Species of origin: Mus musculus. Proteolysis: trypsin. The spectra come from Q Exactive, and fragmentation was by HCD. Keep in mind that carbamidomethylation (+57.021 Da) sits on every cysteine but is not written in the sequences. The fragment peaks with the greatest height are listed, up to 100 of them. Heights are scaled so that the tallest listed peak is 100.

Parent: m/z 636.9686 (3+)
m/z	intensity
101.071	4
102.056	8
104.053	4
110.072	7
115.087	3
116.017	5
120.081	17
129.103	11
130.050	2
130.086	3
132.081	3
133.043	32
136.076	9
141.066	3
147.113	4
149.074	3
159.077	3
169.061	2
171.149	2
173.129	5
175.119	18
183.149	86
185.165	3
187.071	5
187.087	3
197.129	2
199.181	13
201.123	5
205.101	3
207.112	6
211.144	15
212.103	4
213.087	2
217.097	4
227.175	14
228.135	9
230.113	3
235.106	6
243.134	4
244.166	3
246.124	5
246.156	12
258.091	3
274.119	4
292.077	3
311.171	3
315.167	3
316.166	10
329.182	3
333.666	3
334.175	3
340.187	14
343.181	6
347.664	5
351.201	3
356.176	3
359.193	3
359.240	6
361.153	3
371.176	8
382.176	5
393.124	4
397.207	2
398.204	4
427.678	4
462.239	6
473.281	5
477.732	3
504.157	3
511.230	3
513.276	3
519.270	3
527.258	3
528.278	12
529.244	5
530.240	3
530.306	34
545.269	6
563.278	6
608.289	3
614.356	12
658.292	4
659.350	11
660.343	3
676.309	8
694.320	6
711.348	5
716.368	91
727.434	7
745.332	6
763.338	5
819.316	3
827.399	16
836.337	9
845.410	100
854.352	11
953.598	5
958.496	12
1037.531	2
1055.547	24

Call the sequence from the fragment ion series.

The precursor's neutral mass is 1907.884 Da, given m/z 636.9686 and charge 3+.

Reading the y ions from the C-terminus, with water plus a proton (19.018) as the start:
y1 175.119: +156.101 = R
y2 246.156: +71.037 = A
y3 359.240: +113.084 = L/I
y4 473.281: +114.041 = N
y5 530.306: +57.025 = G
y6 659.350: +129.044 = E
y7 716.368: +57.018 = G
y8 845.410: +129.042 = E
y9 958.496: +113.086 = L/I
y10 1055.547: +97.051 = P
Mass difference, last y ion to MH+: 853.34 = an unassigned stretch

b series read N-terminus first; origin at a proton (1.007):
b2 235.106: +234.099 = tentatively A + Y, or F + S, or H + P, order unknown
b3 334.175: +99.069 = V
b4 462.239: +128.064 = Q
b5 563.278: +101.039 = T
b6 694.320: +131.042 = M
b7 854.352: +160.032 = C(+57.02)

These steps get as far as [gap 234.099]VQTMCPLEGEGNLAR, leaving the gaps open. L = Leu or Ile.

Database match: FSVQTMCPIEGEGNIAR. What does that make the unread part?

The gap of 234.099 is FS, calculated 234.100.
Its calculated mass is 1907.887 Da, and the precursor gives 1907.884.

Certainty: confident
Peak assignments: 175.119 is y1, 246.156 is y2, 359.240 is y3, 473.281 is y4, 530.306 is y5, 659.350 is y6, 716.368 is y7, 845.410 is y8, 958.496 is y9, 1055.547 is y10, 528.278 is y10²⁺, 608.289 is y11²⁺, 235.106 is b2, 334.175 is b3, 462.239 is b4, 563.278 is b5, 694.320 is b6, 854.352 is b7, 513.276 is y5-NH3, 827.399 is y8-H2O, 1037.531 is y10-H2O, 519.270 is y10-H2O²⁺, 217.097 is b2-H2O, 316.166 is b3-H2O, 545.269 is b5-H2O, 676.309 is b6-H2O, 836.337 is b7-H2O, 207.112 is a2, 159.077 is internal EG-CO, 169.061 is internal EG-H2O, 183.149 is internal PI-CO, 187.071 is internal EG, 211.144 is internal PI, 212.103 is internal QT-H2O, 228.135 is internal VQ, 230.113 is internal QT, 243.134 is internal IE, 258.091 is internal CP, 292.077 is internal MC, 311.171 is internal VQT-H2O, 315.167 is internal SVQ, 329.182 is internal VQT, 340.187 is internal PIE, 361.153 is internal QTM, 371.176 is internal CPI, 393.124 is internal TMC, 397.207 is internal PIEG, 101.071 is immonium Q, 102.056 is immonium E, 104.053 is immonium M, 120.081 is immonium F, 133.043 is immonium C(cam)